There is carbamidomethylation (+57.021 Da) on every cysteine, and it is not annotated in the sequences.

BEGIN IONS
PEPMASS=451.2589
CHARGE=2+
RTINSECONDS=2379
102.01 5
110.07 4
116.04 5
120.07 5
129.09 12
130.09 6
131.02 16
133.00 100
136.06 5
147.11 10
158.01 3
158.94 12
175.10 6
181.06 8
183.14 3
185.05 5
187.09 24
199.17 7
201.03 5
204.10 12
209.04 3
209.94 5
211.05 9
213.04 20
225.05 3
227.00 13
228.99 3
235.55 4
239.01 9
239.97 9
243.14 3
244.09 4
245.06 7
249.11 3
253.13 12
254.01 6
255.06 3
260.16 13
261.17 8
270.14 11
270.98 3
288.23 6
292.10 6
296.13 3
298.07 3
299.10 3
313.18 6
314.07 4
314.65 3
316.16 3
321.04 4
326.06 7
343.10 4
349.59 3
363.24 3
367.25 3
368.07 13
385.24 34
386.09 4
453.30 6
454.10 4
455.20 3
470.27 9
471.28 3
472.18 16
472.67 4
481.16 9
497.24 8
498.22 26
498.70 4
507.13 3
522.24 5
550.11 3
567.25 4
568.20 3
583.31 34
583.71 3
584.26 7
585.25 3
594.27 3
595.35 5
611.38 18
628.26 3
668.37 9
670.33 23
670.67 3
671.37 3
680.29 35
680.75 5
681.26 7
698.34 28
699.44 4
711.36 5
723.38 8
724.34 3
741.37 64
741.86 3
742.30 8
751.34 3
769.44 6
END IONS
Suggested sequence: IRDLLSAN - 99%
Theoretical neutral mass: 900.5029 Da | Error: +0.4 ppm | Matched intensity: 49% | Bonds covered: 6 of 7 | Observed mass: 900.503 Da | Cleavage: one end was not made by the enzyme
Peak identities: y1 = 133.00, y2 = 204.10, b2 = 270.14, b3 = 385.24, b4 = 498.22, b5 = 611.38, b6 = 698.34, b7 = 769.44, y1-NH3 = 116.04, y2-NH3 = 187.09, b2-NH3 = 253.13, b3-H2O = 367.25, b3-NH3 = 368.07, b4-NH3 = 481.16, b5-NH3 = 594.27, b6-H2O = 680.29, a4 = 470.27, a5 = 583.31, a7 = 741.37, b6 M+1 = 699.44

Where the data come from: Digestion enzyme: trypsin. Fragmentation | HCD. MS2 resolution: low (0.5 m/z tolerance).